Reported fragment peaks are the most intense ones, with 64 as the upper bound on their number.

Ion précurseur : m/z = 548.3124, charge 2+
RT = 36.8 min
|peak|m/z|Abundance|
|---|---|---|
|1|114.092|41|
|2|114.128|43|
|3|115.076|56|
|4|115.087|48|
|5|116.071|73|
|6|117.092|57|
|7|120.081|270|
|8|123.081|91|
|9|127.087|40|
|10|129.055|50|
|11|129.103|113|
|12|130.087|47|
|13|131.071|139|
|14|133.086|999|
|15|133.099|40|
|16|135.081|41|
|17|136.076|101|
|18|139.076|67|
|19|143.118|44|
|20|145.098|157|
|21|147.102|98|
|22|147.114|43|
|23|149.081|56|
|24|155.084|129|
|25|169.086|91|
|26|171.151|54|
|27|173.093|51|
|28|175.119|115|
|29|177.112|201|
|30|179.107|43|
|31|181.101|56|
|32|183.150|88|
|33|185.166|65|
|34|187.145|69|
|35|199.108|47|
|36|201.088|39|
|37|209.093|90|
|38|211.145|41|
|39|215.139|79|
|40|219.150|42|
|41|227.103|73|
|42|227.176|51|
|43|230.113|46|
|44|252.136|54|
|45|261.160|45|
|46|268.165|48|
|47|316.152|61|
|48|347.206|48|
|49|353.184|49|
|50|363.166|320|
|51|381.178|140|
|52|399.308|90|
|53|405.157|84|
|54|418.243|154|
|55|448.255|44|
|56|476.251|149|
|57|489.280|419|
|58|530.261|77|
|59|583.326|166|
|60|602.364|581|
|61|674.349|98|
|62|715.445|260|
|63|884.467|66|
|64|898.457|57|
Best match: [Gln->pyro-Glu]-QPATLLAAATR
Probability correct: 99%
Error: +1.7 ppm; Share of listed intensity explained: 33%; Bonds covered: 7 of 10; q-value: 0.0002
Fragment assignments:
175.119	y1
209.093	b2
252.136	a3
347.206	y3
353.184	a4
363.166	b4-H2O
381.178	b4
418.243	y4
476.251	b5-H2O
489.280	y5
602.364	y6
715.445	y7

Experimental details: Proteins were digested with trypsin. Note that the data were acquired on Orbitrap Exploris 240 with HCD fragmentation.